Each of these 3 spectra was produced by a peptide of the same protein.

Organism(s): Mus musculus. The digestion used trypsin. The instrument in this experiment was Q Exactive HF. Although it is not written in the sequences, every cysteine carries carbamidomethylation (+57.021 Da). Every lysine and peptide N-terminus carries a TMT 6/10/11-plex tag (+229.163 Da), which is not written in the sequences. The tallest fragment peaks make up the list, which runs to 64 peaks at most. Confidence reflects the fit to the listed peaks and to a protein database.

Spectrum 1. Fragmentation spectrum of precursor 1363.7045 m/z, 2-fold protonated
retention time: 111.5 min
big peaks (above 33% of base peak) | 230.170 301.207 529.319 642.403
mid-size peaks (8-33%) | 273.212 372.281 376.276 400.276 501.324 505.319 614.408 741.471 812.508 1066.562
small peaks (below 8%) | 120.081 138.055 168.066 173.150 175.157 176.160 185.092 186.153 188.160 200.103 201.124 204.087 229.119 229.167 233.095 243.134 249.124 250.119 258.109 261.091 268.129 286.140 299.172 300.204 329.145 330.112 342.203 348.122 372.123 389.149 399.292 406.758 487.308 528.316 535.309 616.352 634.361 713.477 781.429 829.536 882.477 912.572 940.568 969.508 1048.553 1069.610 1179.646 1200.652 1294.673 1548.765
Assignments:
y1: 376.276
y2: 505.319
y3: 634.361
y4: 781.429
y5: 882.477
y6: 969.508
y7: 1066.562
y8: 1179.646
y9: 1294.673
b1: 301.207
b2: 400.276
b3: 529.319
b4: 642.403
b5: 741.471
b6: 812.508
b7: 940.568
b8: 1069.610
b9: 1200.652
y2-H2O: 487.308
y3-H2O: 616.352
y7-H2O: 1048.553
a1: 273.212
a2: 372.281
a3: 501.324
a4: 614.408
a5: 713.477
a7: 912.572
int PS: 185.092
int AQ: 200.103
int VE-CO: 201.124
int VE: 229.119
int MT: 233.095
int EI: 243.134
int TF: 249.124
int QE: 258.109
int EM: 261.091
int PST-H2O: 268.129
int PST: 286.140
int VAQ: 299.172
int AQE: 329.145
int MTD-H2O: 330.112
int VEI: 342.203
int MTD: 348.122
int QEM: 389.149
F immonium: 120.081
intact tag: 230.170
Proposed sequence: AVEIVAQEMMTDLPSTFEEK (0.99)

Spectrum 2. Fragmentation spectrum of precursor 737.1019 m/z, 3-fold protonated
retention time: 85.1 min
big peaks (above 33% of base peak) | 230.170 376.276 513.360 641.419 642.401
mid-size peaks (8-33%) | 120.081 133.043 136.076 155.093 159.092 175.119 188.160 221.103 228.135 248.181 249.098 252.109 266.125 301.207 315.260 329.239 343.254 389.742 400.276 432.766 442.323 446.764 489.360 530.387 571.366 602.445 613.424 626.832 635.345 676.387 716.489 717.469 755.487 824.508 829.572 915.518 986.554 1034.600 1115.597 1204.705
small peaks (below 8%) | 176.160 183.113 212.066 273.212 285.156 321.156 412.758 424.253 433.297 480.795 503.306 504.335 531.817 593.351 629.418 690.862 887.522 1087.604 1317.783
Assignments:
y1: 175.119
y10: 1034.600
y12: 1204.705
y13: 1317.783
b1: 329.239
b2: 400.276
b3: 513.360
b4: 641.419
b5^2: 389.742
b6^2: 446.764
b7^2: 503.306
b8^2: 531.817
y2-NH3: 321.156
a4: 613.424
int GLG: 228.135
int NLG: 285.156
Y immonium: 136.076
intact tag: 230.170
Proposed sequence: VALQHNLGLGGAVVVTLYR (0.90)
Probable second peptide in the scan: LVEALCAEHQINLIK, charge 3, m/z 737.10; its peaks: y1 376.276, b2 442.323, y2 489.360, b3 571.366, y3 602.445, b4 642.401, y4 716.489, b5 755.487, y5 829.572, b6 915.518, b7 986.554, b8 1115.597

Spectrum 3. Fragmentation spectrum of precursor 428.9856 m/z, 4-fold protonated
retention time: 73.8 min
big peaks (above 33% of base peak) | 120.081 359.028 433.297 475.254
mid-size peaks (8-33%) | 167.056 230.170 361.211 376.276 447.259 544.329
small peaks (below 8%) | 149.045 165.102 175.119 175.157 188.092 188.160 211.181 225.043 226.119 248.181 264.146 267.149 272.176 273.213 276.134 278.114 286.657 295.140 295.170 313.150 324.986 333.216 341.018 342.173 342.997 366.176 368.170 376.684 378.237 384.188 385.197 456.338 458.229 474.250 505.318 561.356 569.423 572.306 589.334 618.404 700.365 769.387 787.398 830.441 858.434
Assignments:
y1: 376.276
y2: 433.297
y3: 561.356
b1: 361.211
b2: 475.254
b3: 572.306
b4: 700.365
b5: 787.398
b6: 858.434
y3-NH3: 544.329
b2-NH3: 458.229
b5-H2O: 769.387
a1: 333.216
a2: 447.259
a6: 830.441
int PQ: 226.119
int FQ: 276.134
int PQS-H2O: 295.140
int PQS: 313.150
int PQSA: 384.188
F immonium: 120.081
intact tag: 230.170
Proposed sequence: MNPQSAFFQGK (0.99)

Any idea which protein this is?
Sterol carrier protein 2 (Scp2, P32020).

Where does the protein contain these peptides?
AVEIVAQEMMTDLPSTFEEK (251-270), VALQHNLGLGGAVVVTLYR (386-404), MNPQSAFFQGK (512-522).

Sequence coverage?
Residue count: 50 covered of 547 total (9%).